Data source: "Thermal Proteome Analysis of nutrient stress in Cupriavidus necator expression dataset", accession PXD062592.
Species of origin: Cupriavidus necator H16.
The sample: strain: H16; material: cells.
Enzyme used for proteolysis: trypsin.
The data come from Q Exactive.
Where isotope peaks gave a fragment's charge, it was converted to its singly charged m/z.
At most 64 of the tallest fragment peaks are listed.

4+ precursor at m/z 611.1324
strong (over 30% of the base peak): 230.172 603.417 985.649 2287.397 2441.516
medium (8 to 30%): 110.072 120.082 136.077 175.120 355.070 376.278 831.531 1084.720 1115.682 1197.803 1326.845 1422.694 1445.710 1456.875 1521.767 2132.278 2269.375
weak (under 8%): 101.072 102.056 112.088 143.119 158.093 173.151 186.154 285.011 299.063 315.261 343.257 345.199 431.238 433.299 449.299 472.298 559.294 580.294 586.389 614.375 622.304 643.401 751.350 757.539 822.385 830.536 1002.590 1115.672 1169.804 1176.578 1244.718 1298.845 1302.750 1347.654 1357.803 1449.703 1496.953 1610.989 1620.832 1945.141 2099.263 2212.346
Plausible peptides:
- (+229.16)-LGK(+229.16)LDVLELGNLDAK(+229.16)R	0.99
Modifications: a TMT 6/10/11-plex tag on the N-terminus, a TMT 6/10/11-plex tag on K3 and a TMT 6/10/11-plex tag on K15 | Elemental formula: C101[13C]12H196N25[15N]3O30 | Mass error: +0.8 ppm | Cleavages seen: 11 of 15 | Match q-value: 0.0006 | Source protein: GDP-mannose 4,6-dehydratase (gmd, Q0K7P5) | Protein's organism: Cupriavidus necator | Measured neutral mass: 2440.500 Da | Stretches of unproven order: G2-K3, L4-D5, L12-D13, A14-K15
Peak labels: 2441.516 = precursor, 985.649 = b5, 230.172 = cleaved tag, 603.417 = y3, 175.120 = y1, 1326.845 = b8, 1084.720 = b6, 1197.803 = b7, 831.531 = y5, 1456.875 = y11, 1496.953 = b10, 343.257 = b1, 1357.803 = y10, 102.056 = E immonium, 1244.718 = y9, 158.093 = y1-NH3, 112.088 = R-NH3 immonium, 1610.989 = b11, 315.261 = a1, 1298.845 = a8, 643.401 = int. GK(+229.16)LD, 2099.263 = y15, 586.389 = y3-NH3, 1002.590 = y7, 757.539 = b3, 1115.672 = y8, 1169.804 = a7